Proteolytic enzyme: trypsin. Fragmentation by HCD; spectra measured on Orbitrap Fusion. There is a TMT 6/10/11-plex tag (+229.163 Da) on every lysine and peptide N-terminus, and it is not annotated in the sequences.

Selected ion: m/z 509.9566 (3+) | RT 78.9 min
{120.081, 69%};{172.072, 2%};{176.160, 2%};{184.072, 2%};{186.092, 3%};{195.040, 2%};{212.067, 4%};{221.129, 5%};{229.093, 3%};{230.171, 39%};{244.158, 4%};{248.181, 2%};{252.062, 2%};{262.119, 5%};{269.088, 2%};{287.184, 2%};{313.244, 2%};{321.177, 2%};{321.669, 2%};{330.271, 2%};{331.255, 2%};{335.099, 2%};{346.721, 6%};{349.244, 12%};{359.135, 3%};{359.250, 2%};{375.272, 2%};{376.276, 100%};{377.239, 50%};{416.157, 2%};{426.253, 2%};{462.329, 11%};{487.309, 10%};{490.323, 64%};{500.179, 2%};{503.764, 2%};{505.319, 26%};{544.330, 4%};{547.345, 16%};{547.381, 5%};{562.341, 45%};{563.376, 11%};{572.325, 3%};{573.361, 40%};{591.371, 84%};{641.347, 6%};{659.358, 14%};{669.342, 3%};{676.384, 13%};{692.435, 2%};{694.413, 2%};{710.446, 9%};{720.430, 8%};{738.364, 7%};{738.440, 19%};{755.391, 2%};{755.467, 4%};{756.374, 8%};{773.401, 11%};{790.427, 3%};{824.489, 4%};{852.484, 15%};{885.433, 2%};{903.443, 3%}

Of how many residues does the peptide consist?
9 residues.

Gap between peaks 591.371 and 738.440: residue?
The spacing of 147.069 matches phenylalanine (F), whose residue mass is 147.068.

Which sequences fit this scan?
1. FLTFNNGEK - 0.99

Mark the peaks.
imm F at 120.08, NG internal at 172.07, NN internal at 229.09, whole tag at 230.17, y2-H2O++ at 244.16, FN internal at 262.12, a1 at 349.24, y1-NH3 at 359.25, y1 at 376.28, b1 at 377.24, a2 at 462.33, y2-H2O at 487.31, b2 at 490.32, y2 at 505.32, y3-H2O at 544.33, y3 at 562.34, a3 at 563.38, b3-H2O at 573.36, b3 at 591.37, y4-NH3 at 659.36, y4 at 676.38, a4 at 710.45, b4-H2O at 720.43, b4 at 738.44, y5-NH3 at 773.40, y5 at 790.43, a5 at 824.49, b5 at 852.48

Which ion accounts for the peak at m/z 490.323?
At m/z 490.323 the ion is b2, which denotes the first 2 residues (FL), charge 1+.

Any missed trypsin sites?
No missed cleavages.

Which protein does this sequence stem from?
LD24679p (Ar5, Q9VHX4), residues 6 to 14.

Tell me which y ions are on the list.
y1, y2, y3, y4 and y5.